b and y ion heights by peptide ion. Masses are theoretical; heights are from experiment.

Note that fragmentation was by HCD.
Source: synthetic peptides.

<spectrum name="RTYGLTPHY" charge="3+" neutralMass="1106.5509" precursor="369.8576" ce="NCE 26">
<mz_array>182.081 258.156 259.124 319.140 346.690 416.193 421.219 478.241 517.241 591.325 687.346</mz_array>
<intensity_array>46 14 5 50 8 45 17 100 18 47 6</intensity_array>
<assignment>"y1" "b2" "y4^2" "y2" "b6^2" "y3" "b3" "b4" "y4" "b5" "y6"</assignment>
</spectrum>

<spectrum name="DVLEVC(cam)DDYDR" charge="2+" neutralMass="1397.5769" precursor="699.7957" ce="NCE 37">
<mz_array>175.119 215.103 328.187 453.209 457.229 568.236 683.263 843.294 942.362 1071.405 1184.489</mz_array>
<intensity_array>78 100 30 56 18 48 21 80 71 49 31</intensity_array>
<assignment>"y1" "b2" "b3" "y3" "b4" "y4" "y5" "y6" "y7" "y8" "y9"</assignment>
</spectrum>

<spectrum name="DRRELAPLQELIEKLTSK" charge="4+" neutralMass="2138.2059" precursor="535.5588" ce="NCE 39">
<mz_array>147.113 214.622 234.145 279.143 288.689 335.193 335.685 360.537 371.204 409.753 419.730 428.236 448.277 466.295 476.272 540.301 576.372 602.348 604.823 636.030 661.365 699.914 705.414 717.907 741.400 782.428 818.498 838.453 846.476 931.582 1060.625</mz_array>
<intensity_array>11 1 7 2 1 12 2 2 27 3 7 1 13 4 51 45 9 2 100 1 27 1 20 7 2 8 13 1 3 3 2</intensity_array>
<assignment>"y1" "b3^2" "y2" "b4^2" "y5^2" "y3" "b5^2" "b9^3" "b6^2" "y7^2" "b7^2" "b3" "y4" "y8^2" "b8^2" "b9^2" "y5" "b15^3" "b10^2" "b16^3" "b11^2" "y12^2" "y6" "b12^2" "b6" "b13^2" "y7" "b7" "b14^2" "y8" "y9"</assignment>
</spectrum>

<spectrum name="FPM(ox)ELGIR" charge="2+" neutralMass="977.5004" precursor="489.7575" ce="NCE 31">
<mz_array>175.119 245.128 288.203 345.224 367.697 392.164 416.223 458.309 521.206 587.351 634.291 691.312 734.387 831.439</mz_array>
<intensity_array>5 4 1 8 2 1 100 8 1 19 1 1 18 6</intensity_array>
<assignment>"y1" "b2" "y2" "y3" "y6^2" "b3" "y7^2" "y4" "b4" "y5" "b5" "b6" "y6" "y7"</assignment>
</spectrum>

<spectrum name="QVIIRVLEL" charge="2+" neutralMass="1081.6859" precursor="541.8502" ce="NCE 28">
<mz_array>132.102 228.134 261.145 341.218 374.229 411.782 428.287 473.297 476.303 610.404 629.398 709.472 742.482 822.556 855.566 951.599 954.635</mz_array>
<intensity_array>24 20 6 4 1 1 2 1 8 1 26 4 41 8 100 7 7</intensity_array>
<assignment>"y1" "b2" "y2" "b3" "y3" "b7^2" "y7^2" "y4" "b8^2" "b5" "y5" "b6" "y6" "b7" "y7" "b8" "y8"</assignment>
</spectrum>

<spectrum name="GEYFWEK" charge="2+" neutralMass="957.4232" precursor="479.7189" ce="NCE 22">
<mz_array>147.113 187.071 276.155 305.155 350.135 386.687 451.208 462.235 497.203 609.303 683.282 772.366 812.325 901.409</mz_array>
<intensity_array>5 44 6 1 9 24 1 19 3 34 1 100 1 1</intensity_array>
<assignment>"y1" "b2" "y2" "y4^2" "b3" "y5^2" "y6^2" "y3" "b4" "y4" "b5" "y5" "b6" "y6"</assignment>
</spectrum>

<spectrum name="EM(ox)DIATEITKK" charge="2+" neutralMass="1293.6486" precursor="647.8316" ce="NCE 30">
<mz_array>147.113 275.208 277.085 376.255 392.112 489.340 505.196 509.793 583.310 618.382 719.430 790.467 903.551 1018.578 1148.550</mz_array>
<intensity_array>16 11 13 20 11 11 5 5 14 11 42 100 17 48 2</intensity_array>
<assignment>"y1" "y2" "b2" "y3" "b3" "y4" "b4" "y9^2" "y10^2" "y5" "y6" "y7" "y8" "y9" "b10"</assignment>
</spectrum>

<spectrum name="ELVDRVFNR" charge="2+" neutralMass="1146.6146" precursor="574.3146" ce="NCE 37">
<mz_array>175.119 243.134 289.162 342.202 346.204 403.717 436.230 453.251 509.793 535.299 613.330 691.400 712.399 806.427 859.467 973.510</mz_array>
<intensity_array>64 45 12 2 100 5 29 11 43 46 16 2 8 3 11 28</intensity_array>
<assignment>"y1" "b2" "y2" "b3" "y5^2" "y6^2" "y3" "y7^2" "y8^2" "y4" "b5" "y5" "b6" "y6" "b7" "b8"</assignment>
</spectrum>

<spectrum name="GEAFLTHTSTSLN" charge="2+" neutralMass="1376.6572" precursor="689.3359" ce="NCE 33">
<mz_array>133.061 187.071 246.145 258.108 333.177 405.177 429.211 434.225 518.261 619.309 622.304 623.309 756.367 759.363 857.415 860.411 944.447 973.495 1045.495 1120.563 1132.527 1191.600 1245.611</mz_array>
<intensity_array>100 50 23 37 2 6 2 1 2 2 2 4 8 6 19 9 8 9 7 5 14 4 6</intensity_array>
<assignment>"y1" "b2" "y2" "b3" "y3" "b4" "b8^2" "y4" "b5" "b6" "y6" "b12^2" "b7" "y7" "b8" "y8" "b9" "y9" "b10" "y10" "b11" "y11" "b12"</assignment>
</spectrum>

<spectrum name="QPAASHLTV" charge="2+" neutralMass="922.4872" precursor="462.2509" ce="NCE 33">
<mz_array>110.071 118.086 219.134 332.218 353.188 398.222 403.711 455.225 469.277 556.309 592.284 627.346 698.383 705.368 806.416</mz_array>
<intensity_array>37 55 100 3 3 8 13 3 19 26 2 25 49 2 4</intensity_array>
<assignment>"H immonium" "y1" "y2" "y3" "b7^2" "y8^2" "b8^2" "b5" "y4" "y5" "b6" "y6" "y7" "b7" "b8"</assignment>
</spectrum>